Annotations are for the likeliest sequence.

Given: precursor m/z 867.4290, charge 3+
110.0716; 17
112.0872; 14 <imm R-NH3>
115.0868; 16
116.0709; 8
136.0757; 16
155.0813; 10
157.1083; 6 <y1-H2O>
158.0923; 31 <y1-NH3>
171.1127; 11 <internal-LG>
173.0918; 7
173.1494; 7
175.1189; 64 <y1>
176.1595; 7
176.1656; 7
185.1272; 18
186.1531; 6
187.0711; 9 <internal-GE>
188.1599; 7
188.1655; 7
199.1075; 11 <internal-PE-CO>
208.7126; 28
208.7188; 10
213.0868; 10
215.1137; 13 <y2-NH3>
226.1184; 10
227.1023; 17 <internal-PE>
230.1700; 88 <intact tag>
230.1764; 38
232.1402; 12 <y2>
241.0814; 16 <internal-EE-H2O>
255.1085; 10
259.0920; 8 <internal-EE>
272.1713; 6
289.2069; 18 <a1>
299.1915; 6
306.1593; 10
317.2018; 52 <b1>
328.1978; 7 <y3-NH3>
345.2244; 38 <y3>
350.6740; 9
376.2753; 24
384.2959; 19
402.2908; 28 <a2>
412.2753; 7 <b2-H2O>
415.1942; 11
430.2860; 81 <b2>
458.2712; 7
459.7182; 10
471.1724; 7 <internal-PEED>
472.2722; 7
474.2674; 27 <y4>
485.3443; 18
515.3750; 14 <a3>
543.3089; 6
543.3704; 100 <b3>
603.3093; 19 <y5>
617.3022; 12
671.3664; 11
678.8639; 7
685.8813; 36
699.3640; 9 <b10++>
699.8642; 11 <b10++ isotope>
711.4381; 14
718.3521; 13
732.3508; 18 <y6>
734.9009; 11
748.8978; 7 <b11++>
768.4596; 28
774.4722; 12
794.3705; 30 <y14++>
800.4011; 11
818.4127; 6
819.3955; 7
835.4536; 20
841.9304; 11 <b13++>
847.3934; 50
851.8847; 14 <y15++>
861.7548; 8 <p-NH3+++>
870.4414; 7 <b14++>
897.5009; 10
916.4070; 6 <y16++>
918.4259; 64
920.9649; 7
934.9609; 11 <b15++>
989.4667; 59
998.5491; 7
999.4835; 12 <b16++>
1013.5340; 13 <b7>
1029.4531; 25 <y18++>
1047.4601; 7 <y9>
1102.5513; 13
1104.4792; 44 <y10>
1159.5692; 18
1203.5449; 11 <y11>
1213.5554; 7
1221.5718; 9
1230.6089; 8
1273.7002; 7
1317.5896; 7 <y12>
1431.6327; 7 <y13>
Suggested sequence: [+229.1629]-SLLPEEDRNNVGEGEEEELGR
P(correct): 99%
Monoisotopic mass: 2599.2565 Da
Mass error: +3.3 ppm
Intensity explained: 54%
Bond coverage: 19 of 20
Protein match: FHF complex subunit HOOK-interacting protein 1B (FHIP1B, Q8N612)
Neutral mass: 2599.265 Da

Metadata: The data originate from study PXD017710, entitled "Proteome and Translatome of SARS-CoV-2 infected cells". Material from Homo sapiens was analysed. Sample details: run type: fraction series; material: cells; fraction: 1. Protein cleavage by trypsin. Mass spectrometer: Q Exactive HF. Fragmentation method: HCD.